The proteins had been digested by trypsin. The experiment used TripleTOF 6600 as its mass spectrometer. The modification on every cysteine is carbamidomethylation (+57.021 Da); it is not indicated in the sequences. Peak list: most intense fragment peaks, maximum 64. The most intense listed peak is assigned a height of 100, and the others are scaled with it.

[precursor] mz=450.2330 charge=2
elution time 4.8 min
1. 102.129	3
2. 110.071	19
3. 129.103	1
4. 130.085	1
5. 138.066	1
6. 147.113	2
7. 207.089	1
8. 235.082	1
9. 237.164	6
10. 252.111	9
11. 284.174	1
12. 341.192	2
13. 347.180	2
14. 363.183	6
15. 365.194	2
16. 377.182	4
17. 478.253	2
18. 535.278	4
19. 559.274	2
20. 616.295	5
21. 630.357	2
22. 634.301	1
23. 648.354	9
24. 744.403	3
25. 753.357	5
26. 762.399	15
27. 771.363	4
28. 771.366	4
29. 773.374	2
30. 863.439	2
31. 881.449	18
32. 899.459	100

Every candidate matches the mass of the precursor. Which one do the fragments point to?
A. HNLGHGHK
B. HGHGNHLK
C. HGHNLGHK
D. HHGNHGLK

The peptide is HNLGHGHK (A).

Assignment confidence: 0.99
Fragment matches:
899.459 → parent
110.071 → immonium H
762.399 → y(7)
252.111 → b(2)
648.354 → y(6)
753.357 → b(7)
616.295 → b(6)
377.182 → b(7)^2
535.278 → y(5)
341.192 → y(3)
147.113 → y(1)
347.180 → b(3)-H2O
559.274 → b(5)
365.194 → b(3)
478.253 → y(4)
129.103 → y(1)-H2O
284.174 → y(2)
235.082 → b(2)-NH3
130.085 → y(1)-NH3